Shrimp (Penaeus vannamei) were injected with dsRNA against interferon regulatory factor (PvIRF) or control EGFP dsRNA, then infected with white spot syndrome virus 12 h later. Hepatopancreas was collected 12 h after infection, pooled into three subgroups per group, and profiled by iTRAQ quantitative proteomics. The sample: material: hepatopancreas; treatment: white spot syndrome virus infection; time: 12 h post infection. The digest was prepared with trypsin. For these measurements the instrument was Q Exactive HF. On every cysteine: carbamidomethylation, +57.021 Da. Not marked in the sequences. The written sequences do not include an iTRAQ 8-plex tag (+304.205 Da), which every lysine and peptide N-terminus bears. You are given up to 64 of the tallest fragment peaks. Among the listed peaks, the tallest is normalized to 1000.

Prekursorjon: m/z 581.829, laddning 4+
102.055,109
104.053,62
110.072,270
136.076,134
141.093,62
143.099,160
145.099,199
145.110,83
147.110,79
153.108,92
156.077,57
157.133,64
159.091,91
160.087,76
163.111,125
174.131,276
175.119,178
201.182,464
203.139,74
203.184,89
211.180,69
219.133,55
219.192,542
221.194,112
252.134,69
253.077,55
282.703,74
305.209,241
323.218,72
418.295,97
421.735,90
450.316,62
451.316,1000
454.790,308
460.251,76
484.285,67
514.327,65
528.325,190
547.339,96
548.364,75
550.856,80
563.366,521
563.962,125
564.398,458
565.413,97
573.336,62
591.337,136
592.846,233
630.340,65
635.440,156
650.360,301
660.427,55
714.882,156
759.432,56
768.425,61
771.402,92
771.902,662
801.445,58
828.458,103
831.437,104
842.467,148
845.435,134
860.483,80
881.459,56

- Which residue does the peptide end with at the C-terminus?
  The residue is lysine (K).

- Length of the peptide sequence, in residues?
  Length: 12 residues.

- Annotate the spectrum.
  y1 +K at 451.32; y2 +L at 564.40; y2++ at 282.70; y3 +A at 635.44; b3++ +GNK at 454.79; b4++ +F at 528.33; b5++ +E at 592.85; b6++ +D at 650.36; b7++ +E at 714.88; b8++ +N at 771.90; b9++ +F at 845.44; imm(E) at 102.06

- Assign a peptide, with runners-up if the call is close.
  * GNKFEDENFALK (very strong, 99%)

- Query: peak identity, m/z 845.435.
  m/z 845.435 is assigned as b9++, that is, the first 9 residues (GNKFEDENF), charge 2+.

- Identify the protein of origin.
  Peptidyl-prolyl cis-trans isomerase (C7M84_014842, G5D053), residues 80 to 91.

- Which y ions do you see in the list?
  y1, y2 and y3.